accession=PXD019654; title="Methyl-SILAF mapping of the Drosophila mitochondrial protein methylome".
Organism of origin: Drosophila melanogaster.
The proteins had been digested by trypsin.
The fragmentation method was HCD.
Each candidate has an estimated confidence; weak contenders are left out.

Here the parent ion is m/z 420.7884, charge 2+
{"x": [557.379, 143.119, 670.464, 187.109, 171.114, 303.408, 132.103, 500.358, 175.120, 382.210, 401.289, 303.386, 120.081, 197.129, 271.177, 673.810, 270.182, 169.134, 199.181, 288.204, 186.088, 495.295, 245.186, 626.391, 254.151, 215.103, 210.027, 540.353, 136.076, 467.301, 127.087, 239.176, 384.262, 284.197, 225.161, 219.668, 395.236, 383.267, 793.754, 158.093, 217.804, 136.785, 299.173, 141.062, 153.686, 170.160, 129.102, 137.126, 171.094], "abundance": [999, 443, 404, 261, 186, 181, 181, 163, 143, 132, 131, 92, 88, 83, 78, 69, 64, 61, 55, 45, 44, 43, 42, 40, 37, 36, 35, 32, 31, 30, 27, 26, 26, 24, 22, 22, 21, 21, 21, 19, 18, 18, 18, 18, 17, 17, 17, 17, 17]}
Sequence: GLIGVLIR
Confidence: very high, 99%
PTMs: none; Formula: C39H73N11O9; Monoisotopic mass: 839.5593 Da; Share of listed intensity explained: 60%; From protein: Elongation factor Ts, mitochondrial (mEFTs, Q9VJC7); Position in protein: 87-94; Organism: Drosophila melanogaster; Precursor neutral mass: 839.562 Da; Termini: one end was not made by the enzyme
Ions assigned: a2 = 143.119, y1-17 = 158.093, b2 = 171.114, y1 = 175.120, internal IGV = 270.182, y2-17 = 271.177, b3 = 284.197, y2 = 288.204, internal LIGV = 383.267, y3-17 = 384.262, y3 = 401.289, y4 = 500.358, y5-17 = 540.353, y5 = 557.379, y6 = 670.464